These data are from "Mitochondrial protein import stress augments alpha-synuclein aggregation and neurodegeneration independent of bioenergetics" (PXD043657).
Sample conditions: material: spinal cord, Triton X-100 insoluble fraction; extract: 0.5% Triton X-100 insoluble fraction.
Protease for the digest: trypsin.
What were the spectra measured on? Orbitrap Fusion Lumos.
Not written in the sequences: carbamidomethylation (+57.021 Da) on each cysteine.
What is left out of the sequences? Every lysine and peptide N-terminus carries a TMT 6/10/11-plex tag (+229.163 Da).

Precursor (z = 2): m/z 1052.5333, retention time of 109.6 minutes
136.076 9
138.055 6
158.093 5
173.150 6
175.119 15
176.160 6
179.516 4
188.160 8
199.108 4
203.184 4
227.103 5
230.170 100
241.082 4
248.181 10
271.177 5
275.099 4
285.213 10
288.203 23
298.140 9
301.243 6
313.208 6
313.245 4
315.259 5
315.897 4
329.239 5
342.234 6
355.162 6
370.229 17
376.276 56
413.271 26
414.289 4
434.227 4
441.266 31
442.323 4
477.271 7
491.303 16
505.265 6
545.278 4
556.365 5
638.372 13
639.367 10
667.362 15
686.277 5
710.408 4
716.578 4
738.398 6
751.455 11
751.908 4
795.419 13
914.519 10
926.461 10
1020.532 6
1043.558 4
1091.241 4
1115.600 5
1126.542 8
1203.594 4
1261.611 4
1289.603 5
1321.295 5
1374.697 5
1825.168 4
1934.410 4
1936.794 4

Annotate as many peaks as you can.
y(1) +K at 376.276, y(2) +D at 491.303, y(3) +F at 638.372, y(4) +L at 751.455, y(5) +Y at 914.519, y(6) +E at 1043.558, b(2) +M(+15.99)G at 434.227, b(3) +A at 505.265, b(2)-CH4SO at 370.229, b(3)-CH4SO at 441.266, b(5)-CH4SO at 667.362, b(6)-CH4SO at 738.398, b(7)-CH4SO at 795.419, b(8)-CH4SO at 926.461, b(10)-CH4SO at 1126.542, b(11)-CH4SO at 1289.603, a(3) at 477.271, precursor-CH4SO^2+ at 1020.532, internal-APE at 298.140, internal-GAPE at 355.162, Imm-Y at 136.076, whole tag at 230.170

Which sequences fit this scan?
M(+15.99)GAPEAGMAEYLFDK (confident)

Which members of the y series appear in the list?
y1, y2, y3, y4, y5 and y6.

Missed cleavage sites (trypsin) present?
Count: 0.